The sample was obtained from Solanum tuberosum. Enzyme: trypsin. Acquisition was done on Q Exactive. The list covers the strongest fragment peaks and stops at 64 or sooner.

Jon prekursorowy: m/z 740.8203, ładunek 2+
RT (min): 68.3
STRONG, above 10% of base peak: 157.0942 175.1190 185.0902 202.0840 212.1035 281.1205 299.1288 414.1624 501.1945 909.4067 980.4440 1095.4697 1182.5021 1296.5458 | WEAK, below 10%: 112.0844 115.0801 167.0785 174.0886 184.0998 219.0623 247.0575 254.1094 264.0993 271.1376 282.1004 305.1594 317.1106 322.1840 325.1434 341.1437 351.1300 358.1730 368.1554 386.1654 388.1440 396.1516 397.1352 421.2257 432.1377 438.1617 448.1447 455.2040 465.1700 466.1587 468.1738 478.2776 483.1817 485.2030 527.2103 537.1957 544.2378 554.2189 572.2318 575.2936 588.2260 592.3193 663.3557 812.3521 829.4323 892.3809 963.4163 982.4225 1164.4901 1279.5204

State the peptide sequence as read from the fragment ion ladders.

Taking the precursor at m/z 740.8203 with its charge of 2+, we get a neutral mass of 1479.626 Da.

The y ladder begins at 19.018 (water plus a proton) and is read from the C-terminus:
y1 175.1190: +156.1012 = R
y2 322.1840: +147.0650 = F
y? 478.2776: +156.0936 = possibly R, or G + V
y? 592.3193: +114.0417 = N
y? 663.3557: +71.0364 = A
y? 812.3521: +148.9964 = C(+45.99)
y? 909.4067: +97.0546 = P
y? 980.4440: +71.0373 = A
y? 1095.4697: +115.0257 = D
y? 1182.5021: +87.0324 = S
y? 1296.5458: +114.0437 = N
Subtracting the last y ion from MH+: 184.09 = possibly P + S

b series, N-terminal residue first, counted from a proton (1.007):
b2 185.0902: +184.0829 = possibly P + S
b4 386.1654: +201.0752 = possibly N + S
b5 501.1945: +115.0291 = D
b6 572.2318: +71.0373 = A

What the steps support is [184.0829 Da]NSDAPC[Methylthio]AN[156.0936 Da]FR; they leave the rest open.

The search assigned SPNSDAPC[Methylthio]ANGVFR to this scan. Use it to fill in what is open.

SP accounts for the 184.0829 gap (calc. 184.085).
GV accounts for the 156.0936 gap (calc. 156.090).
Its calculated mass is 1479.623 Da, and the precursor gives 1479.626.

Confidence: 0.99
Fragment matches:
157.0942,a2
167.0785,b2-H2O
174.0886,int(NS-CO)
175.1190,y1
185.0902,b2
202.0840,int(NS)
212.1035,int(PN)
219.0623,int(PC[Methylthio]-CO)
247.0575,int(PC[Methylthio])
271.1376,a3
281.1205,b3-H2O
305.1594,y2-NH3
317.1106,int(NSD)
322.1840,y2
358.1730,a4
368.1554,b4-H2O
386.1654,b4
388.1440,int(NSDA)
414.1624,int(PNSD)
432.1377,int(PC[Methylthio]AN)
455.2040,y8²⁺
478.2776,y4
483.1817,b5-H2O
501.1945,b5
544.2378,a6
554.2189,b6-H2O
572.2318,b6
575.2936,y5-NH3
588.2260,int(PC[Methylthio]ANGV)
592.3193,y5
663.3557,y6
812.3521,y7
892.3809,y8-NH3
909.4067,y8
963.4163,y9-NH3
980.4440,y9
1095.4697,y10
1164.4901,y11-H2O
1182.5021,y11
1279.5204,y12-NH3
1296.5458,y12